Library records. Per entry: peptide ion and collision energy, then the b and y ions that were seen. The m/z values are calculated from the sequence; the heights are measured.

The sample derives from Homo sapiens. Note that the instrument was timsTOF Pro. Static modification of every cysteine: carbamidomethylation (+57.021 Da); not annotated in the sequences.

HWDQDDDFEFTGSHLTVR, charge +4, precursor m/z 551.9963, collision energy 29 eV
274.187	100	y2
324.146	86	b2
375.235	12	y3
435.743	66	y8++
439.172	16	b3
488.319	65	y4
509.277	56	y9++
567.231	14	b4
573.799	56	y10++
625.378	66	y5
769.432	37	y7
819.873	36	y14++
870.479	44	y8
912.312	53	b7
1017.548	52	y9

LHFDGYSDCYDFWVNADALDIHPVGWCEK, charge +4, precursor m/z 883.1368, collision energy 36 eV
438.208	43	y7++
570.267	71	b5
679.287	56	y5
733.330	9	b6
862.907	100	y15++
875.408	46	y7
935.389	18	b8
995.907	55	b16++
1012.467	45	y8
1202.994	100	b20++
1218.060	30	y20++
1520.579	58	b12

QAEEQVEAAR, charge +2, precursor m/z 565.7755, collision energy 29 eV
246.156	95	y2
317.193	100	y3
329.146	54	b3
446.236	89	y4
458.188	52	b4
545.304	86	y5
586.247	52	b5
673.363	94	y6
685.315	65	b6
802.405	26	y7
931.448	32	y8
1002.485	63	y9

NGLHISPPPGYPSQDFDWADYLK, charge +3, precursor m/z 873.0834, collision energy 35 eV
260.197	26	y2
285.156	51	b3
360.195	84	b7++
408.722	67	b8++
422.215	35	b4
423.260	50	y3
485.759	52	b10++
535.299	53	b5
538.287	39	y4
567.291	83	b11++
609.324	42	y5
615.817	44	b12++
622.331	33	b6
650.796	51	y10++
694.312	50	y11++
719.383	31	b7
742.838	100	y12++
780.876	30	b15++
795.404	30	y6
816.436	58	b8
824.370	29	y13++
854.410	38	b16++
901.407	39	y15++
910.430	35	y7
911.923	20	b17++
949.933	42	y16++
970.510	26	b10
998.460	44	y17++
1041.976	54	y18++
1057.499	27	y8
1133.574	27	b11
1172.526	12	y9
1300.584	22	y10
1484.669	32	y12

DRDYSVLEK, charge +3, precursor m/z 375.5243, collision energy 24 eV
272.135	86	b2
276.155	55	y2
387.162	41	b3
389.239	100	y3
488.308	60	y4
550.226	59	b4
575.340	32	y5
637.258	46	b5
736.326	28	b6

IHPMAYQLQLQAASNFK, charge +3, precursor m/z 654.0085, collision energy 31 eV
251.150	14	b2
294.181	28	y2
348.203	12	b3
383.198	45	y7++
408.224	12	y3
421.205	94	b7++
439.740	51	y8++
477.747	27	b8++
479.243	12	b4
495.256	49	y4
503.769	35	y9++
541.776	73	b9++
550.281	99	b5
560.311	37	y10++
566.293	51	y5
598.318	42	b10++
637.330	79	y6
662.348	34	b11++
697.866	40	b12++
713.344	65	b6
733.385	24	b13++
765.389	100	y7
776.901	34	b14++
841.403	34	b7
855.438	47	y15++
878.473	90	y8
907.456	34	b16++
954.487	42	b8
1006.532	15	y9
1082.545	23	b9
1119.616	22	y10

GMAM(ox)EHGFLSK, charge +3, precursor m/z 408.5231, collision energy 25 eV
234.145	32	y2
344.692	100	y6++
347.229	29	y3
409.214	49	y7++
494.297	35	y4
518.250	61	y9++
551.319	38	y5
688.378	33	y6
817.420	43	y7
1035.493	12	y9

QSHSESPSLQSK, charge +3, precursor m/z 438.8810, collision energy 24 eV
328.635	100	b6++
330.190	80	y6++
353.157	51	b3
362.203	59	y3
373.706	75	y7++
475.287	49	y4
562.320	37	y5
569.231	17	b5
656.263	73	b6
659.372	83	y6
746.404	87	y7
953.432	26	b9
962.479	46	y9

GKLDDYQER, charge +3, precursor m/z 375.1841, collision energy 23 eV
299.208	79	b3
304.162	67	y2
414.235	62	b4
432.220	100	y3
529.262	49	b5
595.283	28	y4
692.325	32	b6
710.310	46	y5

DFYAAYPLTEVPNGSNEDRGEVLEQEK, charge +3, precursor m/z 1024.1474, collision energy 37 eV
263.103	65	b2
426.166	31	b3
497.203	53	b4
533.257	40	y4
568.240	100	b5
731.304	52	b6
828.356	25	b7
900.922	65	y16++
941.440	15	b8
950.456	51	y17++
1014.977	38	y18++
1042.488	12	b9
1087.574	26	y9
1122.043	40	y20++
1170.569	75	y21++
1171.531	32	b10
1252.101	42	y22++
1270.599	11	b11
1287.620	48	y23++
1323.138	21	y24++

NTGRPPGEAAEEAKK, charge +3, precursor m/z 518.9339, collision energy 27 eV
273.119	52	b3
275.208	100	y2
373.706	84	y7++
604.330	71	y5
605.278	58	b12++
670.352	64	y13++
675.367	57	y6
720.876	56	y14++
746.404	37	y7
809.390	58	b8
932.468	43	y9

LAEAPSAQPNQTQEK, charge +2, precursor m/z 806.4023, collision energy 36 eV
314.171	55	b3
385.208	100	b4
404.214	39	y3
482.261	58	b5
569.293	60	b6
633.320	7	y5
640.330	66	b7
747.363	25	y6
768.389	78	b8
844.416	45	y7
972.474	15	y8
1043.512	35	y9
1107.543	18	b11
1227.596	52	y11
1427.676	43	y13

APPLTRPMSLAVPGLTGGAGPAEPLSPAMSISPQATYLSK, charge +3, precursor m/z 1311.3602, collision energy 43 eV
611.340	51	y5
636.383	64	b6
801.955	97	b16++
994.520	31	y9
1071.572	78	b23++
1073.048	95	y21++
1135.629	100	b11
1176.641	69	b25++
1194.636	62	y11
1220.157	93	b26++
1234.698	74	b12

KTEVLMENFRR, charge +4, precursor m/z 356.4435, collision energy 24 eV
230.150	14	b2
296.669	23	y4++
359.193	19	b3
361.191	32	y5++
426.711	100	y6++
458.261	26	b4
478.288	12	y3
483.253	21	y7++
571.345	2	b5
592.331	16	y4
721.374	15	y5